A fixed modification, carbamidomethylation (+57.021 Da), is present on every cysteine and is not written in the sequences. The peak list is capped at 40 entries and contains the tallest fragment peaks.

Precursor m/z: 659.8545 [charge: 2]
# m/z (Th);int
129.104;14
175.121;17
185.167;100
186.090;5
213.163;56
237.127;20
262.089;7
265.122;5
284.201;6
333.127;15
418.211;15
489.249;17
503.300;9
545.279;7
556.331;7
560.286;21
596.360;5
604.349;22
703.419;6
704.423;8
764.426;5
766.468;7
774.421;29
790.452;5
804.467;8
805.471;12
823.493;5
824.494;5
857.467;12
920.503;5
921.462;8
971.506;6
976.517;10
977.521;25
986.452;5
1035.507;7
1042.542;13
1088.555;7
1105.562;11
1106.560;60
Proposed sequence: LVANM[+15.9949]ITAAGADR
How sure: secure
Chemical formula: C54H95N17O19S
Precursor mass error: +17.7 ppm
Cleavages seen: 8 of 12
Precursor neutral mass: 1317.694 Da
Order not shown by the fragments: L1-V2, I6-T7, G10-D12
Peak assignments: y1 (175.12), a2 (185.17), internal AN (186.09), b2 (213.16), internal NM[+15.9949] (262.09), b3 (284.20), internal ANM[+15.9949] (333.13), y4 (418.21), y5 (489.25), b5 (545.28), y6 (560.29), y8 (774.42), y9 (921.46), y10-CH4SO (971.51), y10 (1035.51), y11-CH4SO (1042.54)
Likely also present: LVEGDTVTGTVAR (2+), giving y5 (503.30), y6 (604.35), y7 (703.42), y8 (804.47), y10 (976.52), y11 (1105.56)

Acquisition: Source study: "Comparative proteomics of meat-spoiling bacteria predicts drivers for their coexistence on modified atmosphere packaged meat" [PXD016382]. Five meat-spoiling bacteria (Brochothrix thermosphacta and four lactic acid bacteria of the genera Carnobacterium and Leuconostoc) were grown in a meat simulation medium under constant aeration with air, 100% N2, 30% CO2/70% O2 or 30% CO2/70% N2. The study asks how oxygen and carbon dioxide reshape each species' proteome, using label-free quantitative proteomics of exponential-phase cells from triplicate cultures. Enzyme: trypsin. MS instrument: Q Exactive HF-X | fragmentation: HCD.